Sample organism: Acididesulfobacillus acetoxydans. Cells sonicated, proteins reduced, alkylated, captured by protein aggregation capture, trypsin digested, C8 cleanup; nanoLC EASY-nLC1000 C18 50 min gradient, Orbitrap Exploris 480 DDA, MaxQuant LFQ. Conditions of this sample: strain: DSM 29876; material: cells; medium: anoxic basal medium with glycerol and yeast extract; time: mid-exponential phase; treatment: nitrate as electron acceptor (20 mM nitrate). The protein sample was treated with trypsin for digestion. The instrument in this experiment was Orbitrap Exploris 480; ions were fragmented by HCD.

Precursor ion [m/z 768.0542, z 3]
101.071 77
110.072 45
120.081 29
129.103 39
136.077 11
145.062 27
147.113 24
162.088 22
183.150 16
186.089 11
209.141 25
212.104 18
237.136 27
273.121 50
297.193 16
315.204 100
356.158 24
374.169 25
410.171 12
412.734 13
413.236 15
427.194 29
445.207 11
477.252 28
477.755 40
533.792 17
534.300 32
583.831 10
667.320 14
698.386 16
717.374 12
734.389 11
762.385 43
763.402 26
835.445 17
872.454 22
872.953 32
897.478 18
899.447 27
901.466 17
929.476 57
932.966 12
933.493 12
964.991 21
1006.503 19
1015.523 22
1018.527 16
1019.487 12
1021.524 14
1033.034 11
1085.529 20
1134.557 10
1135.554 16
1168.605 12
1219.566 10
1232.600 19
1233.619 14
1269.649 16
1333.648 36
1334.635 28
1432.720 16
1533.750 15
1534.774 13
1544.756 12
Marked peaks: {"101.071": "imm(Q)", "110.072": "imm(H)", "120.081": "imm(F)", "129.103": "y1-H2O", "145.062": "b2", "147.113": "y1", "186.089": "internal GQ", "212.104": "internal GGP", "273.121": "b3", "297.193": "y3-H2O", "315.204": "y3", "356.158": "b4-H2O", "374.169": "b4", "427.194": "b5-H2O", "445.207": "b5", "667.320": "y12++", "698.386": "y8-CH4SO", "762.385": "y8", "835.445": "y9-CH4SO", "872.454": "y16++", "872.953": "y16++ M+1", "897.478": "y18-CH4SO++", "899.447": "y9", "929.476": "y18++", "964.991": "y19++", "1006.503": "y20-H2O++", "1015.523": "y20++", "1021.524": "y10-CH4SO", "1085.529": "y10", "1232.600": "y11", "1269.649": "y12-CH4SO", "1333.648": "y12", "1432.720": "y13", "1533.750": "y14"}
Sequence: SGQTAGGPITVTFWHSM[Oxidation]GGVPAK
Chance of being right: 99%
Formula: C102H156N28O31S
Monoisotopic mass: 2301.1212 Da
Intensity explained: 65%
Protein's organism: Acididesulfobacillus acetoxydans
Order taken from the database: S1-G2, P8-I9, S16-V20, P21-A22